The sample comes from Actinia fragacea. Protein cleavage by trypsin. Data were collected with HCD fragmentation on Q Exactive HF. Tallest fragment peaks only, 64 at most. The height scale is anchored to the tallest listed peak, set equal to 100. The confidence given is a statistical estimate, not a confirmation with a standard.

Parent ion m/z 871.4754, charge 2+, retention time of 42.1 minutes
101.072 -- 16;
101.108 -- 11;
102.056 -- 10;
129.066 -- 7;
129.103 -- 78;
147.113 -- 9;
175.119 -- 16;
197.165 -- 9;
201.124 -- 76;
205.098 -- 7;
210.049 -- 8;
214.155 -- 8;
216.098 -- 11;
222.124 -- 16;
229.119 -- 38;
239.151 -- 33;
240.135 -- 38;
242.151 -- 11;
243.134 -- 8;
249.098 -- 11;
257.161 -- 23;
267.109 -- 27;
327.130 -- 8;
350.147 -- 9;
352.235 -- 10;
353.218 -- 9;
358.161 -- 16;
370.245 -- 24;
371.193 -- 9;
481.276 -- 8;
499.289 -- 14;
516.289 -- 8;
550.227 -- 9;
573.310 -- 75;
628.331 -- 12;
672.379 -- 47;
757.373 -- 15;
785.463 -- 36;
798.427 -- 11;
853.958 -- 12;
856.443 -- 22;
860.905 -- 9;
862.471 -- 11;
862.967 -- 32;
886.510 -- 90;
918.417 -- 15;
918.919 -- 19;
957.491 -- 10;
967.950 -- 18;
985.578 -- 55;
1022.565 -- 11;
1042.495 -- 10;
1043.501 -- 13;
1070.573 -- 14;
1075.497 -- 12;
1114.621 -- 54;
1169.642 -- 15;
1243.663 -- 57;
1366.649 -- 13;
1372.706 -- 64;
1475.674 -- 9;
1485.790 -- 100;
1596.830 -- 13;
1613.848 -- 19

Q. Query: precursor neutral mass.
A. First m/z − 1.00728, then × 2: 1740.936 Da.

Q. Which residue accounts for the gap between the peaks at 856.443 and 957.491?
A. Measured gap 101.048 versus residue mass 101.048: a match to threonine (T).

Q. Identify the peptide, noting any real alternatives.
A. KQLEEEVTLVGNNLR (confidence 0.99)

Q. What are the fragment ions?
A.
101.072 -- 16 Q immonium;
101.108 -- 11 a1;
102.056 -- 10 E immonium;
129.066 -- 7 ?;
129.103 -- 78 ?;
147.113 -- 9 ?;
175.119 -- 16 y1;
197.165 -- 9 ?;
201.124 -- 76 internal-VT;
205.098 -- 7 ?;
210.049 -- 8 ?;
214.155 -- 8 internal-QL-CO;
216.098 -- 11 ?;
222.124 -- 16 ?;
229.119 -- 38 internal-EV;
239.151 -- 33 b2-H2O;
240.135 -- 38 b2-NH3;
242.151 -- 11 internal-QL;
243.134 -- 8 internal-LE;
249.098 -- 11 ?;
257.161 -- 23 b2;
267.109 -- 27 ?;
327.130 -- 8 ?;
350.147 -- 9 ?;
352.235 -- 10 b3-H2O;
353.218 -- 9 b3-NH3;
358.161 -- 16 internal-EEV;
370.245 -- 24 b3;
371.193 -- 9 internal-QLE;
481.276 -- 8 b4-H2O;
499.289 -- 14 b4;
516.289 -- 8 y4;
550.227 -- 9 ?;
573.310 -- 75 y5;
628.331 -- 12 b5;
672.379 -- 47 y6;
757.373 -- 15 b6;
785.463 -- 36 y7;
798.427 -- 11 y14-H2O 2+;
853.958 -- 12 ?;
856.443 -- 22 b7;
860.905 -- 9 ?;
862.471 -- 11 p-H2O 2+;
862.967 -- 32 p-NH3 2+;
886.510 -- 90 y8;
918.417 -- 15 ?;
918.919 -- 19 ?;
957.491 -- 10 b8;
967.950 -- 18 ?;
985.578 -- 55 y9;
1022.565 -- 11 ?;
1042.495 -- 10 ?;
1043.501 -- 13 ?;
1070.573 -- 14 b9;
1075.497 -- 12 ?;
1114.621 -- 54 y10;
1169.642 -- 15 b10;
1243.663 -- 57 y11;
1366.649 -- 13 ?;
1372.706 -- 64 y12;
1475.674 -- 9 ?;
1485.790 -- 100 y13;
1596.830 -- 13 y14-NH3;
1613.848 -- 19 y14

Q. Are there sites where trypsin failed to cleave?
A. 1 left uncut: after K1.

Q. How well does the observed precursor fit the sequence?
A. The m/z should be 871.4758 in theory, so the error is -0.4 ppm.